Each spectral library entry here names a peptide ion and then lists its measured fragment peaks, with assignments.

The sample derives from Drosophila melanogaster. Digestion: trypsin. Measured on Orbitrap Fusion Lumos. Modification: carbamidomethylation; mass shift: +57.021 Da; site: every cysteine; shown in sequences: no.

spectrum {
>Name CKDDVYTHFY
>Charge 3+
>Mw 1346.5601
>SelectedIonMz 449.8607
#Mass,Int.,label
120.079,0.203,imm F
128.708,0.079,
136.074,0.683,imm Y
155.080,0.102,
184.100,0.105,
239.113,0.394,internal TH
260.097,0.326,b4^2
285.133,0.165,internal HF
287.127,0.141,
289.131,0.163,b2
295.637,0.501,
320.918,0.256,
322.918,0.192,
329.153,0.182,y2
355.074,0.180,
362.024,0.137,
402.173,0.300,
432.235,0.413,
466.217,0.306,y3
501.164,0.193,
519.188,1.000,b4
532.845,0.346,
533.337,0.326,
567.259,0.464,y4
618.244,0.219,b5
625.389,0.550,
725.048,0.212,
727.044,0.276,
730.314,0.337,y5
}
Certainty: 0.99

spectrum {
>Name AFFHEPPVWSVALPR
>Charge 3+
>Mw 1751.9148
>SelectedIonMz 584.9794
#Mass,Int.,label
159.091,0.472,imm W
159.114,0.034,
163.313,0.019,
167.036,0.023,
178.175,0.092,
187.085,0.033,
191.117,0.025,a2
255.145,0.101,y2-NH3
263.104,0.028,
272.172,0.120,y2
286.164,0.035,
326.144,0.038,
351.168,0.033,
365.173,0.048,b6^2
378.169,0.031,
385.258,0.200,y3
399.701,0.066,
406.218,0.038,
406.232,0.061,y7-NH3^2
414.179,0.032,internal FHE
456.294,1.000,y4
472.285,0.062,
503.241,0.052,b4
508.100,0.130,
555.362,0.434,y5
571.320,0.513,
632.286,0.609,b5
642.397,0.969,y6
643.409,0.059,
679.324,0.056,
679.345,0.044,
729.337,0.248,b6
730.351,0.050,
745.425,0.052,
802.448,0.051,
826.394,0.336,b7
828.475,0.642,y7
897.476,0.063,
925.456,0.892,b8
1051.504,0.195,
1068.091,0.046,
1180.544,0.077,
1180.561,0.083,b10-H2O
}
Certainty: 0.99

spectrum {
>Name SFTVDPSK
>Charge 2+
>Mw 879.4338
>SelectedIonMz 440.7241
#Mass,Int.,label
110.071,0.092,
120.080,0.178,imm F
129.102,0.168,y1-H2O
130.085,0.074,y1-NH3
136.074,0.115,
147.112,0.095,y1
166.061,0.066,
173.128,0.367,internal TV-CO
175.119,0.083,
199.179,0.116,
201.123,0.133,internal TV
207.112,1.000,a2
217.082,0.278,
234.143,0.073,y2
235.107,0.188,b2
245.073,0.073,
251.150,0.133,
313.183,0.069,y3-H2O
324.146,0.081,
331.198,0.839,y3
427.701,0.087,
446.227,0.175,y4
448.866,0.099,
504.737,0.360,
508.288,0.200,
532.243,0.137,b5-H2O
545.293,0.104,y5
548.287,0.096,
617.332,0.117,
637.333,0.246,
646.341,0.790,y6
653.328,0.165,
685.315,0.176,
871.392,0.216,
}
Certainty: 0.99

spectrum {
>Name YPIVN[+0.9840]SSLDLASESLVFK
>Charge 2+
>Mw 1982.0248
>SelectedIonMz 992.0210
#Mass,Int.,label
157.531,0.013,
159.091,0.020,
173.126,0.014,
183.149,0.015,internal PI-CO
190.314,0.011,
207.110,0.015,
211.144,0.035,internal PI
230.115,0.025,
233.127,0.041,a2
261.122,0.080,b2
268.605,0.014,
288.139,0.017,
294.182,0.066,y2
310.214,0.039,internal PIV
374.206,0.074,b3
425.231,0.024,
445.275,0.053,a4
473.274,0.056,b4
477.233,0.023,
588.301,0.050,b5
603.313,0.017,
673.381,0.019,
674.356,0.026,
682.367,0.019,
702.352,0.023,
725.338,0.025,
780.429,0.028,
805.409,0.029,y15^2
806.423,0.029,
809.427,0.032,
864.133,0.030,
983.488,0.035,
1006.504,0.029,
1105.573,0.041,
1107.541,0.034,
1108.576,0.065,y10
1109.605,0.034,
1308.689,0.052,y12
1309.718,0.039,
1395.729,0.166,y13
1459.700,0.038,b14-H2O
1510.757,0.437,y14
1572.842,0.039,
1609.825,0.293,y15
1722.856,0.114,
1819.951,0.167,y17
1983.024,1.000,p
}
Certainty: 0.99